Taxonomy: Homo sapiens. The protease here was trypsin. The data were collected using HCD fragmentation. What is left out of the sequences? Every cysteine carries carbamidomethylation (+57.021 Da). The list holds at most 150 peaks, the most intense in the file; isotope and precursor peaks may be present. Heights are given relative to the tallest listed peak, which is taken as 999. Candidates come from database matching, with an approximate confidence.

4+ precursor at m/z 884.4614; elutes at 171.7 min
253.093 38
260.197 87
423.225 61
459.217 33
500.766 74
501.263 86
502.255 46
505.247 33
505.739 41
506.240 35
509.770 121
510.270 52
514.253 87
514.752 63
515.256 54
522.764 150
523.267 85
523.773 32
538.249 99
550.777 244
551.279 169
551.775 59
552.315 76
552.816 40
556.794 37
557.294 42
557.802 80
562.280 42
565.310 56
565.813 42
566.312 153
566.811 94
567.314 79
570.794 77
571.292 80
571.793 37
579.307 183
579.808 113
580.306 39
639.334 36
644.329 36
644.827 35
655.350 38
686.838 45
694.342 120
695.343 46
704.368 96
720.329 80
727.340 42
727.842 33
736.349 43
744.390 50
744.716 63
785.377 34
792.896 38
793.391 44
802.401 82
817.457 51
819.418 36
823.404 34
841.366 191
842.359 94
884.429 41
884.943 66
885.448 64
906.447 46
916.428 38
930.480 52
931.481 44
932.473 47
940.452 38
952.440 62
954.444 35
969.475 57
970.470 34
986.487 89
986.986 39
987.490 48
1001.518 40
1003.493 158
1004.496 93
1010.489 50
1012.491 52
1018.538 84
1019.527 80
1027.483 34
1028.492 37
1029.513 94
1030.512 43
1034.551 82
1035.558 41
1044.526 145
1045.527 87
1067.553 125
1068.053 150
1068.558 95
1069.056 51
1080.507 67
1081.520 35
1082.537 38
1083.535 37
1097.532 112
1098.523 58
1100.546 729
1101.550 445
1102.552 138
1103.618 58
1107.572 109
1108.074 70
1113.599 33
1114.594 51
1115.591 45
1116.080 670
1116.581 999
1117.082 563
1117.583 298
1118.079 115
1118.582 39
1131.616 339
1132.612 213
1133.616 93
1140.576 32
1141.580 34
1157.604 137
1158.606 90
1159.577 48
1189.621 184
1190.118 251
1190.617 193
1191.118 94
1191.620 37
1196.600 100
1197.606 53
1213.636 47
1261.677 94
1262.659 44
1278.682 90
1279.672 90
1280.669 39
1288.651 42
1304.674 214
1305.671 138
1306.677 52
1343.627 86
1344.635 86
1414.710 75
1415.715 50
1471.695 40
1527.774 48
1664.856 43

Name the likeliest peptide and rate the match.
(+43.01)-KPGSKNFQNIFPPSATLHLSNIPPSVSEEDLK
ID confidence: 99%

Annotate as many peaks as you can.
260.197: y2
502.255: y9²⁺
514.253: b9-NH3²⁺
514.752: b9-NH3²⁺ M+1
515.256: b9-NH3²⁺ M+2
522.764: b9²⁺
523.267: b9²⁺ M+1
523.773: b9²⁺ M+2
550.777: y10²⁺
551.279: y10²⁺ M+1
567.314: int(PPSATL)
570.794: b10-NH3²⁺
571.292: b10-NH3²⁺ M+1
571.793: b10-NH3²⁺ M+2
579.307: b10²⁺
579.808: b10²⁺ M+1
580.306: b10²⁺ M+2
644.329: b11-NH3²⁺
644.827: b11-NH3²⁺ M+1
655.350: b6
744.390: y21³⁺
819.418: y7
906.447: y8
930.480: b8
931.481: b8 M+1
1003.493: y9
1004.496: y9 M+1
1027.483: b9-NH3
1028.492: b9-NH3 M+1
1044.526: b9
1045.527: b9 M+1
1067.553: y20²⁺
1068.053: y20²⁺ M+1
1068.558: y20²⁺ M+2
1069.056: y20²⁺ M+3
1082.537: y10-H2O
1083.535: y10-H2O M+1
1100.546: y10
1101.550: y10 M+1
1102.552: y10 M+2
1107.572: y21-NH3²⁺
1108.074: y21-NH3²⁺ M+1
1116.080: y21²⁺
1116.581: y21²⁺ M+1
1117.082: y21²⁺ M+2
1117.583: y21²⁺ M+3
1140.576: b10-NH3
1141.580: b10-NH3 M+1
1157.604: b10
1158.606: b10 M+1
1189.621: y22²⁺
1190.118: y22²⁺ M+1
1190.617: y22²⁺ M+2
1191.118: y22²⁺ M+3
1196.600: y11-NH3
1197.606: y11-NH3 M+1
1213.636: y11
1304.674: b11
1305.671: b11 M+1
1306.677: b11 M+2
1414.710: y13
1415.715: y13 M+1
1527.774: y14
1664.856: y15